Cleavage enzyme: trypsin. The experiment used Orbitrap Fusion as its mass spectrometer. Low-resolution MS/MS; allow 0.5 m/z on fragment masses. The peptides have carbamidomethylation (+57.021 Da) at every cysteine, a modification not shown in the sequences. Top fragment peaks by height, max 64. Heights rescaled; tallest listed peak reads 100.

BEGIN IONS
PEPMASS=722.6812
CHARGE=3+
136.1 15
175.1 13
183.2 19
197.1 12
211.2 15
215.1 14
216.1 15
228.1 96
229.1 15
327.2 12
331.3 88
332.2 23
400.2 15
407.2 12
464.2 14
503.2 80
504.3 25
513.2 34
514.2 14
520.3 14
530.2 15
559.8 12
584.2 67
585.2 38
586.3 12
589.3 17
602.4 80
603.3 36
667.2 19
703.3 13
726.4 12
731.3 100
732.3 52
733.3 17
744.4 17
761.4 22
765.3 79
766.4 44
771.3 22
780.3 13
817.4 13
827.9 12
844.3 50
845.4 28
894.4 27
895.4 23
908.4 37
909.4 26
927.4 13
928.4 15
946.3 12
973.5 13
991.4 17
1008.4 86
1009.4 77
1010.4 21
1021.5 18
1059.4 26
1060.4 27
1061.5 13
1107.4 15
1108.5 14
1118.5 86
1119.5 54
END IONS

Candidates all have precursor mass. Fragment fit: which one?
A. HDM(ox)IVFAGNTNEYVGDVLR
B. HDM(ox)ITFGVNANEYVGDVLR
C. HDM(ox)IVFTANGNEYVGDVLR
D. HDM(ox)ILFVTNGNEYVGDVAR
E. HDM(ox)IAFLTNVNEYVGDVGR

Candidate E: HDM(ox)IAFLTNVNEYVGDVGR. Count the b and y ions that match: 5 for A, 7 for B, 5 for C, 7 for D and 16 for E.

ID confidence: 0.99
Matched peaks: imm(Y) 136.1 | y1 175.1 | y2-NH3 215.1 | y3 331.3 | b3 400.2 | y5 503.2 | y5 isotope 504.3 | b4 513.2 | b4 isotope 514.2 | b9++ 530.2 | b5 584.2 | y6 602.4 | y6 isotope 603.3 | a6 703.3 | b6 731.3 | b6 isotope 732.3 | y7 765.3 | y7 isotope 766.4 | y15++ 827.9 | b7 844.3 | b7 isotope 845.4 | y8 894.4 | b8-H2O 927.4 | y9-NH3 991.4 | y9 1008.4 | b9 1059.4 | y10 1107.4